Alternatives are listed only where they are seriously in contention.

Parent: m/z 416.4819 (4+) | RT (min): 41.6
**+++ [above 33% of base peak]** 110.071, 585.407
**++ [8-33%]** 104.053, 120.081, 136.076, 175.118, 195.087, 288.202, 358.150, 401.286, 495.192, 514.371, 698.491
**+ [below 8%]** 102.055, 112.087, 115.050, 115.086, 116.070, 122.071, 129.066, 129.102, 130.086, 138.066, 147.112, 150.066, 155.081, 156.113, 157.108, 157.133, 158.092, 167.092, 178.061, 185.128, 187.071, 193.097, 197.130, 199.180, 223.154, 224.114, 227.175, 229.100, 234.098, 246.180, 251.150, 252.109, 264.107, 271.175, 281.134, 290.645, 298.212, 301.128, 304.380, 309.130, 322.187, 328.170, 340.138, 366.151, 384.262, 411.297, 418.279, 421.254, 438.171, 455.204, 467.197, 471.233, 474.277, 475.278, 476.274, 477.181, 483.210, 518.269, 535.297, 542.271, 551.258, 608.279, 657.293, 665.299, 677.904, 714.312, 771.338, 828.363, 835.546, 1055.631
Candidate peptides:
1. GGGHGEIGYHLALLLR (confident)
PTMs: none
Formula: C75H119N23O20
Matched intensity: 76%
Bonds covered: 13 of 15
Order taken from the database: G3-H4
What each peak is: 102.055 -> imm E, 110.071 -> imm H, 112.087 -> imm R-NH3, 115.050 -> b2, 136.076 -> imm Y, 157.108 -> y1-H2O, 157.133 -> internal LA-CO, 158.092 -> y1-NH3, 167.092 -> internal GH-CO, 175.118 -> y1, 185.128 -> internal LA, 187.071 -> internal GE, 195.087 -> internal GH, 199.180 -> internal LL-CO, 223.154 -> internal HL-CO, 227.175 -> internal LL, 251.150 -> internal HL, 252.109 -> internal GGH, 271.175 -> y2-NH3, 281.134 -> a4, 288.202 -> y2, 298.212 -> internal LAL, 301.128 -> internal YH, 309.130 -> b4, 322.187 -> internal HLA, 358.150 -> internal GYH, 366.151 -> b5, 384.262 -> y3-NH3, 401.286 -> y3, 411.297 -> internal LALL, 418.279 -> y7 2+, 467.197 -> a6, 471.233 -> internal IGYH, 477.181 -> b6-H2O, 483.210 -> b10 2+, 495.192 -> b6, 514.371 -> y4, 585.407 -> y5, 608.279 -> b7, 665.299 -> b8, 698.491 -> y6, 828.363 -> b9, 835.546 -> y7, 1055.631 -> y9

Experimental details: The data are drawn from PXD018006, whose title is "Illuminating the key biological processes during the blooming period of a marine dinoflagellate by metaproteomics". Species sampled: Prorocentrum donghaiense. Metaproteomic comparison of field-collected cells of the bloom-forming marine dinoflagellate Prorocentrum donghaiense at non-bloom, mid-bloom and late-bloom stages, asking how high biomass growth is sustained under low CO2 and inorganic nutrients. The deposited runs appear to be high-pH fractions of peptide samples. Experimental condition: material: cells (field phytoplankton); setting: coastal sea, dinoflagellate bloom area; extract: tryptic peptides, high-pH reversed-phase fraction. Cleaved with trypsin. The mass spectrometer used was Q Exactive HF, with HCD as the fragmentation method.